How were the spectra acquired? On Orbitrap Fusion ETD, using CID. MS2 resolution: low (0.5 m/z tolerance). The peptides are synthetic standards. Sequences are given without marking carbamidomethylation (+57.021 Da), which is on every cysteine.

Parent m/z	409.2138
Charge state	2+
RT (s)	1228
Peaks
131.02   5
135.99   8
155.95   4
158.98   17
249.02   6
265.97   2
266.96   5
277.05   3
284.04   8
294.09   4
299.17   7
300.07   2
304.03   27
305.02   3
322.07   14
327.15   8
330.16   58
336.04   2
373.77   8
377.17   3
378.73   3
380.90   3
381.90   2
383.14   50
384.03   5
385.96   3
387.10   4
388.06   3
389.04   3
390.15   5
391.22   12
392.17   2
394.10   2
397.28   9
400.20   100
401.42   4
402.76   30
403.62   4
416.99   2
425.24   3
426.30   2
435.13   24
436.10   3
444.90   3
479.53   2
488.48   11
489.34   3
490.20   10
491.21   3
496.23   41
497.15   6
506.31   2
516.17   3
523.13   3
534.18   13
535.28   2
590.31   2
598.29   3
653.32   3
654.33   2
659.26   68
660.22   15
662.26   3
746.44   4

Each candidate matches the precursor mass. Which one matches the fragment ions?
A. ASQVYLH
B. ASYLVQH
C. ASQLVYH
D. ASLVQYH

B fits best. For the b and y ions, the match counts are 9 for A, 14 for B, 9 for C and 7 for D.

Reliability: 99%
Fragment matches:
- a2, 131.02
- Y immonium, 135.99
- y1, 155.95
- b2, 158.98
- y2, 284.04
- a3, 294.09
- b3-18, 304.03
- b3, 322.07
- y5^2, 330.16
- y6^2, 373.77
- y3, 383.14
- y3 isotope, 384.03
- parent-18^2, 400.20
- b4, 435.13
- b4 isotope, 436.10
- y4, 496.23
- y4 isotope, 497.15
- b5-18, 516.17
- b5, 534.18
- b5 isotope, 535.28
- y5, 659.26
- y5 isotope, 660.22
- b6, 662.26